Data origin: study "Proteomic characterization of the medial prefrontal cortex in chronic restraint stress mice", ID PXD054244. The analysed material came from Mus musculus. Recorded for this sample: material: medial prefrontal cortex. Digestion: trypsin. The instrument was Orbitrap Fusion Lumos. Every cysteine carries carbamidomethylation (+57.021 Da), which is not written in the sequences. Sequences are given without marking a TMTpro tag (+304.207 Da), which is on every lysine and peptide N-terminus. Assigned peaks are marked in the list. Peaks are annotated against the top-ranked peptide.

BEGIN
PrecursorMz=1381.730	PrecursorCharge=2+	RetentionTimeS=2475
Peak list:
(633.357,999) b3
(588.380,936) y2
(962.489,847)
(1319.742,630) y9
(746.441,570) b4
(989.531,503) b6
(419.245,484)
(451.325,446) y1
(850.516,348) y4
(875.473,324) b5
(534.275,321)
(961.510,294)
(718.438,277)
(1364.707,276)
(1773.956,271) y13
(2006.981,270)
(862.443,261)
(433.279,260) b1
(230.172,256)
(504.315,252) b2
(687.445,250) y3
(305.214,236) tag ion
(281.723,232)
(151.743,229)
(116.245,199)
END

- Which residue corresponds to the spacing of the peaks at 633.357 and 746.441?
  The residue matching the gap of 113.084 is leucine or isoleucine (L/I), residue mass 113.084.

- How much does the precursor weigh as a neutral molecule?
  The neutral mass is 2761.445 Da, from (m/z − 1.00728) × 2.

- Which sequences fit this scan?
  QAEIENPLEDPVTGDYVHK [near certain, 99%]

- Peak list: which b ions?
  b1, b2, b3, b4, b5 and b6.

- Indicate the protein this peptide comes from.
  V-type proton ATPase 116 kDa subunit a 1 (Atp6v0a1, Q9Z1G4), residues 206 to 224.

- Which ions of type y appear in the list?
  y1, y2, y3, y4, y9 and y13.

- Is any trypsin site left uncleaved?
  Missed cleavages: none.